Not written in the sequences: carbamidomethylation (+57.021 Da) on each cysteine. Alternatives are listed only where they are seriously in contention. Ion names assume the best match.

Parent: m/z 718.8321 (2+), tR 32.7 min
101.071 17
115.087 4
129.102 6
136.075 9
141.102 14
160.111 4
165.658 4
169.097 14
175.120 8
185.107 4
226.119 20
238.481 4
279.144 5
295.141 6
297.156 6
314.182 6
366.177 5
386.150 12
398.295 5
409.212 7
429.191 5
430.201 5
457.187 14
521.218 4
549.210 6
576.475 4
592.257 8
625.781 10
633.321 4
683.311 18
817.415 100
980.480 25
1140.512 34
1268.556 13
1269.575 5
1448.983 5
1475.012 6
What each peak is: 101.07 = imm. Q, 136.08 = imm. Y, 141.10 = a(2), 169.10 = b(2), 175.12 = y(1), 226.12 = internal PQ, 279.14 = b(3)-H2O, 297.16 = b(3), 386.15 = internal PQC, 409.21 = y(8)++, 429.19 = a(4), 430.20 = y(4)-NH3, 457.19 = b(4), 549.21 = internal PQCY, 625.78 = y(11)-H2O++, 683.31 = y(12)++, 817.42 = y(8), 980.48 = y(9), 1140.51 = y(10)
Best candidate: APQCYPSSVNSAR (confident)
Molecular formula: C59H93N19O21S | Calculated mass: 1435.6514 Da | Intensity explained: 77% | Bonds covered: 6 of 12 | Protein: CCR4-NOT transcription complex subunit 10 (Cnot10, Q8BH15) | Position in protein: 630-642 | Stretches of unproven order: P6-A12

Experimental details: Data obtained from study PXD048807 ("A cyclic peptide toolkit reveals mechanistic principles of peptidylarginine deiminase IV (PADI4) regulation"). organism=Mus musculus. Sample details: strain: E14 mouse embryonic stem cells; material: cell lysate; genotype: stable expression of human PADI4; extract: cyclic peptide pull-down. Digestion of the proteins employed trypsin. The mass spectrometer used was Q Exactive, with HCD as the fragmentation method.